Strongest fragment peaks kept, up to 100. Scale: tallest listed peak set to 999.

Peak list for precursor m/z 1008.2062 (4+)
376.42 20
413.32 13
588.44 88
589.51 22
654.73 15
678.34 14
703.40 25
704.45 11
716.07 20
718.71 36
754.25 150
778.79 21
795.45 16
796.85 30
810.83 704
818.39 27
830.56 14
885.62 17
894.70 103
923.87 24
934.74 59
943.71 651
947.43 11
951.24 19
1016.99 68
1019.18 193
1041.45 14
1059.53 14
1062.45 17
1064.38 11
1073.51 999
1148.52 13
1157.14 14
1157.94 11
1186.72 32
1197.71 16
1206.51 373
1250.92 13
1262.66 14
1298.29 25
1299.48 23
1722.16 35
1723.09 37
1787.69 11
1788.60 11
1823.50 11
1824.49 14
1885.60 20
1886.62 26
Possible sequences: {"(+229.16)-M(+15.99)LPHAPGVQMQAIPEDAIPEES(+79.97)GDEDEDDPDK(+229.16)": "90%", "(+229.16)-MLPHAPGVQM(+15.99)QAIPEDAIPEES(+79.97)GDEDEDDPDK(+229.16)": "10%"}
Precursor error: +0.2 ppm
Bond coverage: 9 of 31
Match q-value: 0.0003
Source protein: Histone deacetylase 1 (HDAC1, Q13547)
Taxon: Homo sapiens
Neutral mass: 4028.796 Da
Matched peaks, assuming the first:
* 1073.51 = b18++
* 810.83 = b13++
* 943.71 = y14++
* 754.25 = b12++
* 894.70 = y14-H3PO4++ or y13++
* 588.44 = y3
* 1016.99 = b17++
* 718.71 = b11++
* 818.39 = y5
* 703.40 = y4
* 1298.29 = y21++
* 923.87 = b15++
* 589.51 = y3 iso1
* 704.45 = y4 iso1
* 1787.69 = y14-H3PO4

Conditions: The sample was taken from Homo sapiens. Sample conditions: strain: HEK293T; material: cells; extract: phosphopeptide enrichment (Fe-NTA); fraction: 5. Cleavage enzyme: trypsin. Acquisition details: instrument Orbitrap Fusion Lumos, fragmentation CID. Low-resolution MS/MS; allow 0.5 m/z on fragment masses.